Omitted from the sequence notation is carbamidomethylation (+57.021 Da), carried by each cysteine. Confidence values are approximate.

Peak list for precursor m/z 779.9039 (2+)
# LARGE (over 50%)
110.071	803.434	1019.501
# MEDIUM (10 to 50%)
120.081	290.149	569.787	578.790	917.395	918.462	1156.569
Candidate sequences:
  AAFLHTDSQLAQTR, probability 90%
Modified residues: none
Elemental formula: C67H107N21O22
Mass error: +2.1 ppm
Explained intensity: 88%
Backbone bonds with an ion: 5 of 13
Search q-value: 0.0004
Protein match: protein-serine/threonine phosphatase (CHLRE_02g141250v5, A0A2K3E435)
Residues: 224-237
Observed mass: 1557.793 Da
Assigned peaks:
ion	m/z
imm. H	110.071
imm. F	120.081
b3	290.149
y10 2+	578.790
y7	803.434
y8	918.462
y9	1019.501
y10	1156.569

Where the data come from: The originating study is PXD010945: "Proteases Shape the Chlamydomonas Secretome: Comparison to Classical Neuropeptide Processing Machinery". The sample derives from Chlamydomonas reinhardtii. Sample details: material: soluble secretome of mating gametes; extract: SDS-PAGE gel slice, tryptic digest. Protein cleavage by trypsin. Spectra were acquired on Orbitrap Fusion.